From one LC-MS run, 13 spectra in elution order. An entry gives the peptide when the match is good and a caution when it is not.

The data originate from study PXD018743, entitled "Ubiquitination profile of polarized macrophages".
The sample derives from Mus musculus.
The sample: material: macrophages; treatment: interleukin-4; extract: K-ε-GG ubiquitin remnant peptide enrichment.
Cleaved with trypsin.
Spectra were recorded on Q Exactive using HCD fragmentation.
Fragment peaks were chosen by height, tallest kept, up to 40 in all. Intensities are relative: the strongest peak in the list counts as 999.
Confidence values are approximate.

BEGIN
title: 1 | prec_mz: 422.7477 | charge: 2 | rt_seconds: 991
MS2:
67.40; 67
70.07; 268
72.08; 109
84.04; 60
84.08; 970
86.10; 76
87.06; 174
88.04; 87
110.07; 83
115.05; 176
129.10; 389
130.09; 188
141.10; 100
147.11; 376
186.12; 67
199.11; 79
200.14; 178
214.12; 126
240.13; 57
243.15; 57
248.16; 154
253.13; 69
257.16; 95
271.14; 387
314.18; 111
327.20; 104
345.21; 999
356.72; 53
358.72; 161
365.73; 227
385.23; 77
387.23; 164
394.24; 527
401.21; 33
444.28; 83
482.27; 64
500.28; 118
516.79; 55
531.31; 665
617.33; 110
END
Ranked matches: {"AK[GG]SVPTK": "95%"}
Chemical formula: C36H65N11O12
Theoretical neutral mass: 843.4814 Da
Precursor error: -0.7 ppm
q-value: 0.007
Residues the ladder does not order: none
Labelled peaks: 70.07 is imm(P), 72.08 is imm(V), 84.08 is imm(K-NH3), 129.10 is y1-H2O, 130.09 is y1-NH3, 147.11 is y1, 199.11 is int(PT), 248.16 is y2, 314.18 is b2, 327.20 is y3-H2O, 345.21 is y3, 387.23 is y6²⁺, 401.21 is b3, 444.28 is y4, 482.27 is b4-H2O, 500.28 is b4, 531.31 is y5

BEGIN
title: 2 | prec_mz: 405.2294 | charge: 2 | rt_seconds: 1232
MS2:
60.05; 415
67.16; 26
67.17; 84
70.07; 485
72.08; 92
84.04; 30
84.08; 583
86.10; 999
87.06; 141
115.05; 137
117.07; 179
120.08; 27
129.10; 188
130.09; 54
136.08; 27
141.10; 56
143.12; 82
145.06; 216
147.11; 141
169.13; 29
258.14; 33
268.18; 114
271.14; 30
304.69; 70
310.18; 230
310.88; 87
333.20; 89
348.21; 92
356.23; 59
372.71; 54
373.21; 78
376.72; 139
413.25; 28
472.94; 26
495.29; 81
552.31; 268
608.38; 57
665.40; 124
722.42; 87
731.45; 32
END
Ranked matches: {"SGLKNYK": "30%", "something unlisted": "70%"}
Labelled peaks: 60.05 is a1, 84.08 is imm(K-NH3), 86.10 is imm(L/I), 87.06 is imm(N), 117.07 is a2, 129.10 is y1-H2O, 130.09 is y1-NH3, 136.08 is imm(Y), 145.06 is b2, 147.11 is y1, 258.14 is b3, 310.18 is y2, 333.20 is y5²⁺, 356.23 is int(LKN), 413.25 is int(GLKN), 552.31 is y4, 665.40 is y5, 722.42 is y6

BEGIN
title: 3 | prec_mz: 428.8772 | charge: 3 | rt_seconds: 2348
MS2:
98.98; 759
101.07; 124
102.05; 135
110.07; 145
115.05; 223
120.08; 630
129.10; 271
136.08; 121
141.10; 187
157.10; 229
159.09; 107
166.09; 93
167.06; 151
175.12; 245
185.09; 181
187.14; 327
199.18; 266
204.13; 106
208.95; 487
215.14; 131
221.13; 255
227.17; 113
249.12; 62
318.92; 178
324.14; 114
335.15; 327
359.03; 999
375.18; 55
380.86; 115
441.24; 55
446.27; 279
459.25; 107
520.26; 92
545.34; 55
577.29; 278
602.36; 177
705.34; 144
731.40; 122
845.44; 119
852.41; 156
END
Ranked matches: {"SPTFFQK[GG]C[Carbamidomethyl]R": "95%"}
Chemical formula: C56H85N17O16S
Theoretical neutral mass: 1283.6081 Da
Precursor error: +1.3 ppm
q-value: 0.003
Protein's organism: Mus musculus
Residues the ladder does not order: S1-P2, T3-F4
Labelled peaks: 101.07 is imm(Q), 120.08 is imm(F), 157.10 is a2, 175.12 is y1, 185.09 is b2, 335.15 is y2, 577.29 is y3, 705.34 is y4, 852.41 is y5

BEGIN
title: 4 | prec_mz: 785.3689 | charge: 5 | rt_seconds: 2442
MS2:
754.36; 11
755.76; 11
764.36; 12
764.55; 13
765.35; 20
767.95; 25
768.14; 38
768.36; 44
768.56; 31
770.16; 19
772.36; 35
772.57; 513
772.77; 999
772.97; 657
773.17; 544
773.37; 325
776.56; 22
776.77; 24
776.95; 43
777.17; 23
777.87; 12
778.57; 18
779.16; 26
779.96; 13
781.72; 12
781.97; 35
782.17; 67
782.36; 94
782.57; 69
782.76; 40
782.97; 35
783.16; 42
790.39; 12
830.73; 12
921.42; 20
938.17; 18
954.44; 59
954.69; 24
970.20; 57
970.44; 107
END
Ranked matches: no confident match

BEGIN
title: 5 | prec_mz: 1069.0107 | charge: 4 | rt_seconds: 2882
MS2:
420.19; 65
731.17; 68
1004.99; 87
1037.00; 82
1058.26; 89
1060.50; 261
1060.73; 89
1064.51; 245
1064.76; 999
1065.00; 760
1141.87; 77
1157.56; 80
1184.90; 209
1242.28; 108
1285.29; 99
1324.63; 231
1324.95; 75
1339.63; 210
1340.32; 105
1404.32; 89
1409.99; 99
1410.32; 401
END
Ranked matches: no peptide assigned

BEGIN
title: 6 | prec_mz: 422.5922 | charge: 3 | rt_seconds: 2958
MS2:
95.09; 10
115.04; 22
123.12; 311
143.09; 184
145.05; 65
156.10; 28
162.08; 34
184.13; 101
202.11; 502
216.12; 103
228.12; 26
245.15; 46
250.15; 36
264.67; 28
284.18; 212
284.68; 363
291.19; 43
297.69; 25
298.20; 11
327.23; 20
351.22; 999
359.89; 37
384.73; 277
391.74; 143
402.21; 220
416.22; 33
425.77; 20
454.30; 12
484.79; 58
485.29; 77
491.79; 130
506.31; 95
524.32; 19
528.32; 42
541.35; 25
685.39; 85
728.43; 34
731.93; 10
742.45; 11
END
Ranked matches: unknown

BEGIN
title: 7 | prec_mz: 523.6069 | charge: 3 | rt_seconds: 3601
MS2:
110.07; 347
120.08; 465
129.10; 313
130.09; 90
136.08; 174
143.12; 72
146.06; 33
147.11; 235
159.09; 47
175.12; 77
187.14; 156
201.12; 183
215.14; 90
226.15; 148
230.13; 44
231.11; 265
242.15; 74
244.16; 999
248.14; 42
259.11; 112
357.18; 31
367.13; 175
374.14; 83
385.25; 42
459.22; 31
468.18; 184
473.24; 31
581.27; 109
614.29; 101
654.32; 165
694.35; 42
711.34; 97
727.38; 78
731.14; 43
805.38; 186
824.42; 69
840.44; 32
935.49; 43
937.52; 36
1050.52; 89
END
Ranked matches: {"QFDIQLLTHNDPK": "98%"}
Chemical formula: C70H109N19O22
Theoretical neutral mass: 1567.7995 Da
Precursor error: -0.4 ppm
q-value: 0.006
Protein's organism: Mus musculus
Residues the ladder does not order: Q1-Q5, T8-H9, N10-D11
Labelled peaks: 110.07 is imm(H), 120.08 is imm(F), 129.10 is y1-H2O, 130.09 is y1-NH3, 147.11 is y1, 187.14 is int(LT-CO), 215.14 is int(LT), 226.15 is y2-H2O, 242.15 is int(IQ), 244.16 is y2, 248.14 is a2, 259.11 is b2-NH3, 357.18 is int(DIQ), 367.13 is int(HND), 374.14 is b3-NH3, 468.18 is int(THND), 473.24 is y4, 614.29 is b5-H2O, 654.32 is b11-H2O²⁺, 711.34 is y6, 727.38 is b6-H2O, 824.42 is y7, 937.52 is y8

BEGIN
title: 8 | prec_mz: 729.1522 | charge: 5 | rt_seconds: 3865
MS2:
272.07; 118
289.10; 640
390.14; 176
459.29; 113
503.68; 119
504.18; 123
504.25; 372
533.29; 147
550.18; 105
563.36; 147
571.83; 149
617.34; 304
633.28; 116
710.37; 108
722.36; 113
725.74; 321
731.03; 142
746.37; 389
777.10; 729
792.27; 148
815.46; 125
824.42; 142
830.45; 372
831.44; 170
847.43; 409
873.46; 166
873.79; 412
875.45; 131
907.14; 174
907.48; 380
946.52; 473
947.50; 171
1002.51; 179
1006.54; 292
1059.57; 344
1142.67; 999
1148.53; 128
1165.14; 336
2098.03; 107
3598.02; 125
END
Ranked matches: {"C[Carbamidomethyl]QTC[Carbamidomethyl]AGNMTEC[Carbamidomethyl]PGHFGHIELAKPVFHVGFLVK": "90%"}
Chemical formula: C161H245N45O44S4
Theoretical neutral mass: 3640.7200 Da
Precursor error: +1.3 ppm
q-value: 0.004
Protein's organism: Mus musculus
Residues the ladder does not order: C1-Q2, A5-N7, P12-G13, H14-K22, P23-V27, G28-K32
Labelled peaks: 272.07 is b2-NH3, 289.10 is b2, 390.14 is b3, 550.18 is b4, 563.36 is y5, 571.83 is y10²⁺, 725.74 is y19³⁺, 777.10 is y21³⁺, 792.27 is b7, 830.45 is y22³⁺, 873.46 is y23³⁺, 873.79 is y23³⁺+i, 907.14 is y24³⁺, 907.48 is y24³⁺+i, 1142.67 is y10, 1165.14 is y21²⁺

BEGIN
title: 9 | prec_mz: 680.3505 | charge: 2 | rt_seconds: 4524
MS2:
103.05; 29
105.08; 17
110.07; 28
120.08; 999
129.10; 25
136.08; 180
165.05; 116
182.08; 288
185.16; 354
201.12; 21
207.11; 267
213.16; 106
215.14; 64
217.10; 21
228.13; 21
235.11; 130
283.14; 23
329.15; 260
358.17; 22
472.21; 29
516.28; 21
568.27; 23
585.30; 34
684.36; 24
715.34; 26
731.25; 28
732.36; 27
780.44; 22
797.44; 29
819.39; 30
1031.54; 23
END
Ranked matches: no confident match

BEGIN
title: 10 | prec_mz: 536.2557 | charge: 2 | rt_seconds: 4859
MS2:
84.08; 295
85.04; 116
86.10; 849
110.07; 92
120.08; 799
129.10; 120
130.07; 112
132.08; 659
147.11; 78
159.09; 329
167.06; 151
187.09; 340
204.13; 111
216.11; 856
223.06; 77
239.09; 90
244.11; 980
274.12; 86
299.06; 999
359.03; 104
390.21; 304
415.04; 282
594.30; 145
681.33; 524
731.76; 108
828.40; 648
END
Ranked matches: {"GWFSGFWGK": "95%"}
Chemical formula: C55H66N12O11
Theoretical neutral mass: 1070.4974 Da
Precursor error: -0.5 ppm
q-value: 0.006
Protein's organism: Mus musculus
Residues the ladder does not order: G1-W2, G5-F6
Labelled peaks: 84.08 is imm(K-NH3), 120.08 is imm(F), 129.10 is y1-H2O, 147.11 is y1, 159.09 is imm(W), 204.13 is y2, 216.11 is a2, 244.11 is b2, 390.21 is y3, 594.30 is y5, 681.33 is y6, 828.40 is y7

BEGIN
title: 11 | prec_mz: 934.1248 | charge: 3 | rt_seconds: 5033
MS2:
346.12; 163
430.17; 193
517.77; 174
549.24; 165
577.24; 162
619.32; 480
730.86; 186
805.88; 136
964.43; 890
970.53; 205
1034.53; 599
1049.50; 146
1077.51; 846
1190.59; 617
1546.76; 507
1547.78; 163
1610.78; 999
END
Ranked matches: unidentified

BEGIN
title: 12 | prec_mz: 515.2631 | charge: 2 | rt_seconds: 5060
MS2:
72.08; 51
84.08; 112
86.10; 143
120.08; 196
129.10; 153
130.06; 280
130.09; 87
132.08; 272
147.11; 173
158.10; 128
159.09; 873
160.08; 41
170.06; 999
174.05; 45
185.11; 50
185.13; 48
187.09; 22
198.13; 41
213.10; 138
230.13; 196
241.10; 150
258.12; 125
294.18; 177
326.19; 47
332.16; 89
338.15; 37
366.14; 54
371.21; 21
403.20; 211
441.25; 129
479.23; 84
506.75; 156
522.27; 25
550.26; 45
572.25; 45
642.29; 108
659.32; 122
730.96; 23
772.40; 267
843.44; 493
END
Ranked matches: none found

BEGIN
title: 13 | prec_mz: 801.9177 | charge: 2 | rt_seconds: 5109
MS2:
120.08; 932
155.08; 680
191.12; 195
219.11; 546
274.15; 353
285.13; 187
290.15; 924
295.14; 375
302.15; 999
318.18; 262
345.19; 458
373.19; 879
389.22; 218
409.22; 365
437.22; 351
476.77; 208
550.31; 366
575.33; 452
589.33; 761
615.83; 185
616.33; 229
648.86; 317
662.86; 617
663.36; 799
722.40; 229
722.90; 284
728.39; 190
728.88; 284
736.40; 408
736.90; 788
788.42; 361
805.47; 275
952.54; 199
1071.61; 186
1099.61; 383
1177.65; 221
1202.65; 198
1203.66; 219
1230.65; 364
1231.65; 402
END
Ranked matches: none found